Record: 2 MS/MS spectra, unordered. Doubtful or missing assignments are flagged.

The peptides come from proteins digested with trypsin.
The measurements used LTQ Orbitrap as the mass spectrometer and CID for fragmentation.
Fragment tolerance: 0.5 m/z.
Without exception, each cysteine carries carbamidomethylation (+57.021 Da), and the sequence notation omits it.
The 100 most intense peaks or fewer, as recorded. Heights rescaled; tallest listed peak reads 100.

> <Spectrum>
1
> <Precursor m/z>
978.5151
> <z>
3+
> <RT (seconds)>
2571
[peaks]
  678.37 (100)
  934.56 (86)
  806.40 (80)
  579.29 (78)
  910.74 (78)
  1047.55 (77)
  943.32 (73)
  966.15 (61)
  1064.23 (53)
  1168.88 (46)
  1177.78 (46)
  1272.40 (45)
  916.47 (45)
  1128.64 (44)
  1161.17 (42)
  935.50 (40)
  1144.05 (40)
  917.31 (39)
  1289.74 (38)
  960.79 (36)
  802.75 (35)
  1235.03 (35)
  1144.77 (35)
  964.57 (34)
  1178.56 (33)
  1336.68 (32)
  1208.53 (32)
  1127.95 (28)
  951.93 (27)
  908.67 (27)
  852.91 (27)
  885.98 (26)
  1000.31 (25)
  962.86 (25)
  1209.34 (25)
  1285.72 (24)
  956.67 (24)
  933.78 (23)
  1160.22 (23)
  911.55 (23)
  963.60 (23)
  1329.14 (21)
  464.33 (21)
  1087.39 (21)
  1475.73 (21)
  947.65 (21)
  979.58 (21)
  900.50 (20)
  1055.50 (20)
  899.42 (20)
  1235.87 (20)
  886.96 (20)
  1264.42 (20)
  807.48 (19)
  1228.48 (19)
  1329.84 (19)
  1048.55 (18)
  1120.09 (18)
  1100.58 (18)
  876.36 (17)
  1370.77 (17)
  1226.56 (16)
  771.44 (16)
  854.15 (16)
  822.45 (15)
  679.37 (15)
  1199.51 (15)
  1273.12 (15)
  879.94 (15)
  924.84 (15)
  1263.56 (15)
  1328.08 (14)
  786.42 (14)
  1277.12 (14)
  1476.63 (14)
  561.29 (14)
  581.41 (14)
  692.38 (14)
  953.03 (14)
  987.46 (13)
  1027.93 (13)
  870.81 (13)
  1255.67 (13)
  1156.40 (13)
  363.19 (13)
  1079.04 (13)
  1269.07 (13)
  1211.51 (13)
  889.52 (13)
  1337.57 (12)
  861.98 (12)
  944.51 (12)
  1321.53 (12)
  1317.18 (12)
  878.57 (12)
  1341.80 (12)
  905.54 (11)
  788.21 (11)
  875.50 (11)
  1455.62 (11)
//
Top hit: FLEQQNQVLQTKWELLQQVDTSTR as its M+1 isotope (80%); FLEQQNQVLQTKWELLQQVN[+0.9840]TSTR as its M+1 isotope (10%)
Fragment ions for the first candidate: 363.19 y3, 464.33 y4, 579.29 y5, 678.37 y6, 806.40 y7, 934.56 y8, 1047.55 y9, 1289.74 y11, 1475.73 y12, 802.75 y13²⁺, 852.91 y14²⁺, 1087.39 y18²⁺, 1144.05 y19²⁺, 1208.53 y20²⁺, 1272.40 y21²⁺, 1336.68 y22²⁺, 987.46 b8, 1100.58 b9, 822.45 b13²⁺, 943.32 b15²⁺, 1000.31 b16²⁺, 1064.23 b17²⁺, 1177.78 b19²⁺, 1235.03 b20²⁺, 1285.72 b21²⁺, 1329.14 b22²⁺, 561.29 y5-H2O, 679.37 y6 isotope, 807.48 y7 isotope, 935.50 y8 isotope, 1048.55 y9 isotope, 1476.63 y12 isotope

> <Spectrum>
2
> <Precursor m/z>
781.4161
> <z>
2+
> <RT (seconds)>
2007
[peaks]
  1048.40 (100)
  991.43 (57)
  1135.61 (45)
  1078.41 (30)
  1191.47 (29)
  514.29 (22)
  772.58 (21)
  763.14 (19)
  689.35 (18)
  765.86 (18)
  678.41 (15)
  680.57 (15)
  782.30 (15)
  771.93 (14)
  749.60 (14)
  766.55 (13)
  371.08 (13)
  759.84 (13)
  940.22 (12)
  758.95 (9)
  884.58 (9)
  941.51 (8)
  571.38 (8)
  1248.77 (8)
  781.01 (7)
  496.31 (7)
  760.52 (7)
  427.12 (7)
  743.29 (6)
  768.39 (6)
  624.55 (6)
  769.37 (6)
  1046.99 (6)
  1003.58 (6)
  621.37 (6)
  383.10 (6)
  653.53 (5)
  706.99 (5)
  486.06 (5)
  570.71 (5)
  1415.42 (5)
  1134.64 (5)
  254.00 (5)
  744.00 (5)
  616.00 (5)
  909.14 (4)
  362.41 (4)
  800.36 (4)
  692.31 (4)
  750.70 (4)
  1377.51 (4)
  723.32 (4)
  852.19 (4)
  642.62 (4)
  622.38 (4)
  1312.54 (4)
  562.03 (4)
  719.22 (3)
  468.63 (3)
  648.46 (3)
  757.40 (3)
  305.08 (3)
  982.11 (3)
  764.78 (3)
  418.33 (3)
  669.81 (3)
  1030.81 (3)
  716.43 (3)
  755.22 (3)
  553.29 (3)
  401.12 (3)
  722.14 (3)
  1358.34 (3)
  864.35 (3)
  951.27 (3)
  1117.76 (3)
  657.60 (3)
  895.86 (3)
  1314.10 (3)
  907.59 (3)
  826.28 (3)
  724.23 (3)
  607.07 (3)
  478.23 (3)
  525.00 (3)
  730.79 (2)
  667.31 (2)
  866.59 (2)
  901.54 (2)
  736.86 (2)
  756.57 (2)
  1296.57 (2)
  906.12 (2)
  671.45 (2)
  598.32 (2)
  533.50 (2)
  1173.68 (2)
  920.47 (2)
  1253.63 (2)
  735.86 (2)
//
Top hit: no confident match